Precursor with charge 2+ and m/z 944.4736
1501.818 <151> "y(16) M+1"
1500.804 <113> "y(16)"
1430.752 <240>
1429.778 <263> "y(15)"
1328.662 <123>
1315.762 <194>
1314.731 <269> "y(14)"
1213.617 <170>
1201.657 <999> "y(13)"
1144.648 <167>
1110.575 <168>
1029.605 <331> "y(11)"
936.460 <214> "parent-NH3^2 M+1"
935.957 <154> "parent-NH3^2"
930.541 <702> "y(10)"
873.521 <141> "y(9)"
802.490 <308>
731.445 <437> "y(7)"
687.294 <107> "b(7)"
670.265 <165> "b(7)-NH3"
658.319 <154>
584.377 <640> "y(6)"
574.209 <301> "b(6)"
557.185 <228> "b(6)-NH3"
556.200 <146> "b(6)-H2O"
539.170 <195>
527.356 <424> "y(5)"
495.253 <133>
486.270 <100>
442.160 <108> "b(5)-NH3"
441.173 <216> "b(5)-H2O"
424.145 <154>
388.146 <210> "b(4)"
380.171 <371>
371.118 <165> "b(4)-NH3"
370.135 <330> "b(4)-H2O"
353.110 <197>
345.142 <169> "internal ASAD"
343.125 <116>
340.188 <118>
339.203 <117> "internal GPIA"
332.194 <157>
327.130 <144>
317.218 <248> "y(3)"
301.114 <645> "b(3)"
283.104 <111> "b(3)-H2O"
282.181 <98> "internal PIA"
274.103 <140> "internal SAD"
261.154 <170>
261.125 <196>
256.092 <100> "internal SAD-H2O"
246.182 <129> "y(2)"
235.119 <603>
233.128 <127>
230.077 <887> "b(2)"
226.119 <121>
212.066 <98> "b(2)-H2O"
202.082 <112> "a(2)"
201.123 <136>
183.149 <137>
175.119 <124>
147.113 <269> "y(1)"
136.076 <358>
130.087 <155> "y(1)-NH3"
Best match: DNASADIGDVGAAFGPIAVK
Confidence: 99%
PTMs: none; Chemical formula: C82H130N22O29; Share of listed intensity explained: 66%; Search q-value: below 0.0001; Observed mass: 1886.933 Da

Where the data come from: enzyme=trypsin. Source instrument: Q Exactive.